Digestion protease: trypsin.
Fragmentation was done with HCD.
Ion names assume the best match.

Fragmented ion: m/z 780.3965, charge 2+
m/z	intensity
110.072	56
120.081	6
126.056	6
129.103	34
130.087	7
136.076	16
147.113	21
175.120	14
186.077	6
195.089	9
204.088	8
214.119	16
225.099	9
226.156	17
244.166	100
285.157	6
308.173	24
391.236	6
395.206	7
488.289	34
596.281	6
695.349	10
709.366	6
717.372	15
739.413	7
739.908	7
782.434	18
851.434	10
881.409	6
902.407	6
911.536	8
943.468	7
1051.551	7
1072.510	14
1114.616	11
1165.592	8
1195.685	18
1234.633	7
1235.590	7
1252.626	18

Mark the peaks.
147.113 y1 +K
244.166 y2 +P
391.236 y3 +F
488.289 y4 +P
851.434 y7 +AYE
1051.551 y9 +SL
1165.592 y10 +N
1252.626 y11 +S
695.349 y12(2+) +H
308.173 b3 +LGH
395.206 b4 +S
596.281 b6 +NS
709.366 b7 +L
943.468 b9 +AY
1072.510 b10 +E
129.103 y1-H2O
130.087 y1-NH3
226.156 y2-H2O
1235.590 y11-NH3
195.089 int. GH
225.099 int. HS
110.072 imm H
120.081 imm F
136.076 imm Y

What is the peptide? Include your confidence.
#1 LGHSNSLAYEPFPK (99%)